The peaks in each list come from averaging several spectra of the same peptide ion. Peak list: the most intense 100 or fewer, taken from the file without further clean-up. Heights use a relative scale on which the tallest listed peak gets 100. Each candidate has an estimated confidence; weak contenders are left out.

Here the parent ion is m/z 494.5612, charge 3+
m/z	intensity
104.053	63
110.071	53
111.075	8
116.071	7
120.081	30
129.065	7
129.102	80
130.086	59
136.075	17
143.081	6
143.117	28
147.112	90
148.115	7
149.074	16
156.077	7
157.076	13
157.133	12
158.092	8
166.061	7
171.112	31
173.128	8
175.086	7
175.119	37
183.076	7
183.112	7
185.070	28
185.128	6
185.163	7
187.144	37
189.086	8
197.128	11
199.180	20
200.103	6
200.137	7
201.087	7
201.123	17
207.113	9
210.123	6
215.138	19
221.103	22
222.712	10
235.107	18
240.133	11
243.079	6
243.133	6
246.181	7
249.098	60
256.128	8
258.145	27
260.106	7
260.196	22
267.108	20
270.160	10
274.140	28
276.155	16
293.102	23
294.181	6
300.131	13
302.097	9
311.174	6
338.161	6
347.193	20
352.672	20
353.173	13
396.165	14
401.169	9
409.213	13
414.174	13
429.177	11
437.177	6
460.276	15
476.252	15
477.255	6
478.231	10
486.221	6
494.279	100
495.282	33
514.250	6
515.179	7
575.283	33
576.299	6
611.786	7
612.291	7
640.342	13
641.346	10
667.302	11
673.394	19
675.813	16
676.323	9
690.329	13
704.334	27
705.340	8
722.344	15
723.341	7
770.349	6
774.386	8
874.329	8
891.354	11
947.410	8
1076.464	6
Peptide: MQDRNFDDIAEK
Assignment confidence: 0.99
Other possibilities: none
PTMs: none; Elemental formula: C61H96N18O23S; Source protein: tRNA 5-carboxymethoxyuridine methyltransferase (cmoM, P36566)
Matched peaks: 104.05 = Imm-M | 120.08 = Imm-F | 129.10 = y1-H2O | 130.09 = y1-NH3 | 147.11 = y1 | 148.12 = y1+i | 243.08 = b2-NH3 | 258.15 = y2-H2O | 260.11 = b2 | 276.16 = y2 | 347.19 = y3 | 460.28 = y4 | 611.79 = y10(2+) | 612.29 = y10(2+)+i | 667.30 = y11-NH3(2+) | 675.81 = y11(2+) | 676.32 = y11(2+)+i | 690.33 = y6

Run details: Biological source: Escherichia coli. Dissociation method: HCD.